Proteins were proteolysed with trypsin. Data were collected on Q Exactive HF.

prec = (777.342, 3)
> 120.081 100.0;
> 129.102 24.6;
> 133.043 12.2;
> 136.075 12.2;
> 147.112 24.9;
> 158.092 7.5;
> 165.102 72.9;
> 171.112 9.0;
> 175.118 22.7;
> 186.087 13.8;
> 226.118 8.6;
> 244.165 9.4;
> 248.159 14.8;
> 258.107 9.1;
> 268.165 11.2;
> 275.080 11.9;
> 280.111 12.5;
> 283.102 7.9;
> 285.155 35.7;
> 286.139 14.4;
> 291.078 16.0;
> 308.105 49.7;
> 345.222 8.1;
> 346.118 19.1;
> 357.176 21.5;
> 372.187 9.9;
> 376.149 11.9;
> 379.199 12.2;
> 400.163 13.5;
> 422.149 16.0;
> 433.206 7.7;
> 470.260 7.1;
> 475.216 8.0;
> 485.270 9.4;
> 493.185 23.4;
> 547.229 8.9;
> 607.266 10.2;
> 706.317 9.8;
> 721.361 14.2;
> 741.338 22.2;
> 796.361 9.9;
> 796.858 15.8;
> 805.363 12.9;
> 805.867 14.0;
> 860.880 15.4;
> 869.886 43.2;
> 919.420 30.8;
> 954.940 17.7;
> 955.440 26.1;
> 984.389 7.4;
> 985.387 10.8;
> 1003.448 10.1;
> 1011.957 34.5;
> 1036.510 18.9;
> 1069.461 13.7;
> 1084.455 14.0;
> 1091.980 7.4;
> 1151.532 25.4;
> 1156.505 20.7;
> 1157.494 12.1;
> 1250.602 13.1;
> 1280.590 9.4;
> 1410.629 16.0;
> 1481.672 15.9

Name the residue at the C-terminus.
It is lysine (K).

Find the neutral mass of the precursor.
A neutral mass of 2329.004 Da follows from (m/z − 1.00728) × 3.

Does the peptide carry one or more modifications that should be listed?
Yes, it is modified: carbamidomethylation on C2 and carbamidomethylation on C9.

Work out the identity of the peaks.
120.081 F immonium, 308.105 b2, 869.886 y15++, 285.155 internal NAV, 1011.957 y18++, 919.420 y16++, 955.440 y17++ 13C, 1151.532 y10, 147.112 y1, 129.102 y1-H2O, 493.185 b4, 741.338 y13++, 357.176 internal VEQ, 346.118 internal C[+57.0215]NA, 1036.510 y9, 954.940 y17++, 1410.629 y12, 422.149 b3, 1481.672 y13, 796.858 y14-NH3++, 860.880 y15-H2O++, 248.159 y2, 721.361 y6, 805.867 y14++ 13C, 186.087 internal NA, 1250.602 y11, 805.363 y14++, 280.111 a2, 133.043 C(cam) immonium, 379.199 y3, 275.080 internal C[+57.0215]N, 1003.448 y18-NH3++, 796.361 y14-H2O++, 258.107 internal EQ, 171.112 internal AV, 158.092 internal NA-CO, 1091.980 y19++

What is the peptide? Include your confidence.
FC[+57.0215]NAVEQAC[+57.0215]VDTVDRGEMTK (0.99)

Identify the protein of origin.
Isocitrate dehydrogenase [NADP] (LOC116303639, A0A6P8IQ88, Actinia tenebrosa), residues 392 to 411.